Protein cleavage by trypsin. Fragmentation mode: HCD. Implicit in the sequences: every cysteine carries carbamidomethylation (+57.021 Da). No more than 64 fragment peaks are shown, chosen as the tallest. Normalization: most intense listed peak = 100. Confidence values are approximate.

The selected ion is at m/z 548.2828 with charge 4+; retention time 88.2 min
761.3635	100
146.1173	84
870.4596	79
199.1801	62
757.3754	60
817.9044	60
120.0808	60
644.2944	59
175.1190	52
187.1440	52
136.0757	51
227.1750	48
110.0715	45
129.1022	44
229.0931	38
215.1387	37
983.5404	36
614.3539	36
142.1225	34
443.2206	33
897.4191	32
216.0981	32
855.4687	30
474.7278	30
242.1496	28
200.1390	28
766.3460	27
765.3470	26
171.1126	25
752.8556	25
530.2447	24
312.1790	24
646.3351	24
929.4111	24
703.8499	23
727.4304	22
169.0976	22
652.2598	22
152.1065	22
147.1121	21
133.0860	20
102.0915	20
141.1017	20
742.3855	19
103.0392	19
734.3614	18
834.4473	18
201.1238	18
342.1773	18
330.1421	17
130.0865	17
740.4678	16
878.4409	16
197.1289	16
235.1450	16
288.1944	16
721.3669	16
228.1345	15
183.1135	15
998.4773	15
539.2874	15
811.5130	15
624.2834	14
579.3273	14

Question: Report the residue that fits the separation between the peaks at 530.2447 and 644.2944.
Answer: The gap comes to 114.0497. The residue that fits is asparagine (N), residue mass 114.0429.

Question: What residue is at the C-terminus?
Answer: That is arginine (R).

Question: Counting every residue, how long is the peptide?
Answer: Peptide length = 19 residues.

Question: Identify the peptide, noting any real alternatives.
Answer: LTNNLLDDNGHIILNSMHR
Est. probability: 99%
Close rivals: none found

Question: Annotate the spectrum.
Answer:
110.07,immonium H
175.12,y1
187.14,a2
197.13,b2-18
215.14,b2
312.18,y2
330.14,int(TNN)
342.18,int(NNL)
443.22,b4
530.24,y4
539.29,b5-17
644.29,y5
646.34,y11^2+
703.85,y12^2+
752.86,y13-17^2+
757.38,y6
761.36,y13^2+
817.90,y14^2+
870.46,y7
983.54,y8

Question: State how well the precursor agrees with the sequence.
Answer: The deviation from the calculated m/z of 548.2826 is +0.4 ppm.